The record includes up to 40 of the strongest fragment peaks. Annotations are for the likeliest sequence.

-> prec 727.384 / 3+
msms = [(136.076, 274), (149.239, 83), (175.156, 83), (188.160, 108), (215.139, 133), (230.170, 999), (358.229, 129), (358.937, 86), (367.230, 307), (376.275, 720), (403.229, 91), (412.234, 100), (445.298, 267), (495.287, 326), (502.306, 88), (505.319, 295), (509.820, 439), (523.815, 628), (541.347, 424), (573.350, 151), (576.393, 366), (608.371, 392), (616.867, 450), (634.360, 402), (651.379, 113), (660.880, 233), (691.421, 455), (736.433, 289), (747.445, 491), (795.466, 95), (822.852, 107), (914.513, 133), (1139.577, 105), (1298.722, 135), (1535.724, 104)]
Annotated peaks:
376.275	y(1)
576.393	y(3)
691.421	y(4)
367.230	b(1)
495.287	b(2)
608.371	b(3)
736.433	b(4)
412.234	b(5)++
403.229	b(5)-H2O++
136.076	immonium Y
230.170	tag ion
Likeliest peptide: [+229.1629]-HQLQSYTC[+57.0215]EIDSLK[+229.1629]
Confidence: tentative, 50%
Competing matches: [+229.1629]-HQIQSYTC[+57.0215]EIDSLK[+229.1629] - tentative, 50%
Neutral mass: 2179.130 Da

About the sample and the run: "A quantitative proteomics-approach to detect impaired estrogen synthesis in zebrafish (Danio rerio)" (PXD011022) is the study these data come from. Sample from Danio rerio. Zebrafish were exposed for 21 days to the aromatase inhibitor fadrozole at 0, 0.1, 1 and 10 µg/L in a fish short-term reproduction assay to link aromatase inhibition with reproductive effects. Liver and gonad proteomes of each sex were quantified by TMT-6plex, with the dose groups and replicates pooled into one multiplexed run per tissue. Sample details: material: liver; time: 21 days exposure. Protease for the digest: trypsin. The experiment used Q Exactive as its mass spectrometer.